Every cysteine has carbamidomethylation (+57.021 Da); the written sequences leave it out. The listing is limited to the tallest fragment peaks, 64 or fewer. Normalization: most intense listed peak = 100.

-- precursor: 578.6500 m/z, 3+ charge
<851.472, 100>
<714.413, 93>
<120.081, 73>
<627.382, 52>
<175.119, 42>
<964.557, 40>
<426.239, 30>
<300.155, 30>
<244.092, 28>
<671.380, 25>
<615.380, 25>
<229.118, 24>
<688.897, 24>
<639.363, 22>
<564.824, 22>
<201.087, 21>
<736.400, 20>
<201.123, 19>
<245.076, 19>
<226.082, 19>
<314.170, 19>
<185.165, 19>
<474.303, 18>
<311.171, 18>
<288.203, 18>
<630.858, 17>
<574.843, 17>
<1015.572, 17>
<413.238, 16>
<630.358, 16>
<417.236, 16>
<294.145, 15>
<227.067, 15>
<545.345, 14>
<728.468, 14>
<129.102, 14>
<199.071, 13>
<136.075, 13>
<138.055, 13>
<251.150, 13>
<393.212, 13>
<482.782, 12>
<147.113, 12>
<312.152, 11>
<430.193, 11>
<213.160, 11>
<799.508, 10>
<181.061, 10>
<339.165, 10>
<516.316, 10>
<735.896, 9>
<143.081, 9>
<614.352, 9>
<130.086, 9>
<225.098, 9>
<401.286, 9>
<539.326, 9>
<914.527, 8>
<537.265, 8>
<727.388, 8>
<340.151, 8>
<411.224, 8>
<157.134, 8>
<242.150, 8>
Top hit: EN[Deamidated]IVEAIIHSPELIR
P(correct): 80%
Next best: ENIVEAIIHSPELIR via the M+1 peak [15%]
Either deamidation, or the instrument picked a heavier isotope.
Protein: Importin-7 (IPO7, O95373); Protein's organism: Homo sapiens
Assignments for the leading candidate:
175.12,y1+
185.17,int IV-CO
201.09,int EA
201.12,int N[Deamidated]I-CO
213.16,int IV
225.10,int HS
227.07,b2-H2O+
229.12,int N[Deamidated]I
245.08,b2+
251.15,int IH
288.20,y2+
300.16,int VEA
314.17,int EAI
340.15,b3-H2O+
401.29,y3+
413.24,int IVEA
417.24,y7-H2O++
426.24,y7++
482.78,y8++
539.33,y9++
574.84,y10++
627.38,y5+
630.36,y11-H2O++
630.86,y11-H2O++ isotope
639.36,y11++
688.90,y12++
714.41,y6+
851.47,y7+
964.56,y8+

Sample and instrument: Species of origin: Homo sapiens. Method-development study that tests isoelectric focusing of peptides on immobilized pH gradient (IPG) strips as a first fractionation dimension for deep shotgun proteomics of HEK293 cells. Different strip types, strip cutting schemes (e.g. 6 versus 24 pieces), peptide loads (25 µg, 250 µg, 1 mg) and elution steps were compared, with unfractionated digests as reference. Recorded for this sample: run type: fraction series; strain: HEK293; material: cells; dose: 250 µg peptide; fraction: 03. Protein digestion was performed with trypsin. Method used for fragmentation: HCD.